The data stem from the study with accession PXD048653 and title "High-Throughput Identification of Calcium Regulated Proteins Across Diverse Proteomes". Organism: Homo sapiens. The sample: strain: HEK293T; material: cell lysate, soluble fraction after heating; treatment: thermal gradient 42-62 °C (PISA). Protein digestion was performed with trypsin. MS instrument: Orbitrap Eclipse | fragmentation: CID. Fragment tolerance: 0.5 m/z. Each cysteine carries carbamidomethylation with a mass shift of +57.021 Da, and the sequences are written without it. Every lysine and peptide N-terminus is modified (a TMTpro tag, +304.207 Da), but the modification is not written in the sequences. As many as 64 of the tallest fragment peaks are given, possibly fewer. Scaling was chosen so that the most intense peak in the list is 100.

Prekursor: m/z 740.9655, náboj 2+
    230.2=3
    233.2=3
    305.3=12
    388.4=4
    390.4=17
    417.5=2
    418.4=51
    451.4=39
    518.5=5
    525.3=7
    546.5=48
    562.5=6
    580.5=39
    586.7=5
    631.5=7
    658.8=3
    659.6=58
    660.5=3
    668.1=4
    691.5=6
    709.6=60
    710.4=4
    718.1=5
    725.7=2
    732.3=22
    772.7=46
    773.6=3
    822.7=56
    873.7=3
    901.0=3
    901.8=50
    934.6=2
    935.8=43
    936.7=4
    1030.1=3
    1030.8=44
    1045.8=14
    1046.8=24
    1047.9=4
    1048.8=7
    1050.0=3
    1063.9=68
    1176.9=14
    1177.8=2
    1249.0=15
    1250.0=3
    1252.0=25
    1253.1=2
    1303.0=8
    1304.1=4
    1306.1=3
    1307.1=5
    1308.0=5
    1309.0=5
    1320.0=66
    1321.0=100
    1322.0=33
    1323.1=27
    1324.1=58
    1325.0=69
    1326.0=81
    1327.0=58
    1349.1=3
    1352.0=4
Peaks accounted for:
451.4	y1 +K
580.5	y2 +E
709.6	y3 +E
822.7	y4 +L
935.8	y5 +I
1063.9	y6 +Q
418.4	b1 +L
546.5	b2 +Q
659.6	b3 +I
772.7	b4 +L
901.8	b5 +E
1030.8	b6 +E
562.5	y2-18
691.5	y3-18
1045.8	y6-18
1046.8	y6-17
390.4	a1
518.5	a2
631.5	a3
732.3	prec-18^2
660.5	b3 isotope
710.4	y3 isotope
773.6	b4 isotope
936.7	y5 isotope
1047.9	y6-17 isotope
Call: LQILEEK
Probability correct: 80%
Other candidates: LQLLEEK (confidence 15%)